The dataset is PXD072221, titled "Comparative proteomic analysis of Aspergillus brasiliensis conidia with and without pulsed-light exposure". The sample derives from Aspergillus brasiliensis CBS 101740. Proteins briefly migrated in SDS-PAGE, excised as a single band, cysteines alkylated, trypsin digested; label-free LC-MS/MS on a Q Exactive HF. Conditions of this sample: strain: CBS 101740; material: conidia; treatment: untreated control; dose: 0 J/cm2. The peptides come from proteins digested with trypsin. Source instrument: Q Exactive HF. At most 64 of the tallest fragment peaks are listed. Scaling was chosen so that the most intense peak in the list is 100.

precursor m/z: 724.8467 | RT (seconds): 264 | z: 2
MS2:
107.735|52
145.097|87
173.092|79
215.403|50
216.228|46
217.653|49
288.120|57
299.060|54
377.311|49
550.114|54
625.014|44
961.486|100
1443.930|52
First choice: TADAESENENLKK
Confidence: good
Modifications: none; Error: -0.2 ppm; Share of listed intensity explained: 42%; Bond coverage: 3 of 12; From protein: Clp R domain-containing protein (ASPBRDRAFT_442369, A0A1L9URA5); Position in protein: 172-184; Organism: Aspergillus brasiliensis; Residues whose order the peaks leave open: T1-A2, A4-E5, S6-K13
Matched peaks: 961.486 = y8, 173.092 = b2 +TA, 288.120 = b3 +D, 145.097 = a2